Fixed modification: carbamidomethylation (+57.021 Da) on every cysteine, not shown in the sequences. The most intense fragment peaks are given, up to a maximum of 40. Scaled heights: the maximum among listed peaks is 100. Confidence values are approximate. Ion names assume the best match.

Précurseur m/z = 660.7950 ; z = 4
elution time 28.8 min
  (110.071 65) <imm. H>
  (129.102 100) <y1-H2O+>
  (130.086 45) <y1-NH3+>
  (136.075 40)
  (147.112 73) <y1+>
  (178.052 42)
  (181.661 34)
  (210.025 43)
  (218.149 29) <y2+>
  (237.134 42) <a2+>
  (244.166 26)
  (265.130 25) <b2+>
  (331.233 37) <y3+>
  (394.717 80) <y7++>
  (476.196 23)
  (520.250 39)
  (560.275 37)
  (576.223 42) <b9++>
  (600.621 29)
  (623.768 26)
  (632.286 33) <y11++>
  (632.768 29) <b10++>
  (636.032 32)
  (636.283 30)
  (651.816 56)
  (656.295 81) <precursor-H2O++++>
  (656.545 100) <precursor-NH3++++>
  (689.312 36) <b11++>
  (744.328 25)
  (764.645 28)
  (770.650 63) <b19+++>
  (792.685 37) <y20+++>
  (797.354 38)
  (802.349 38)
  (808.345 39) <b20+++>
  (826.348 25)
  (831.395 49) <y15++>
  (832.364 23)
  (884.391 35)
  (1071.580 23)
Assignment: [Formyl]-VHKECCHGDLLECADDRADLAK, 35% / something unlisted, 65%

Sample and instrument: Species: Mus musculus. Sample conditions: material: keratinocytes; genotype: Cre-inducible TurboID-MAP3K1 transgenic. Protease for the digest: trypsin. The peptide ions were fragmented by HCD; the mass spectrometer was Orbitrap Eclipse.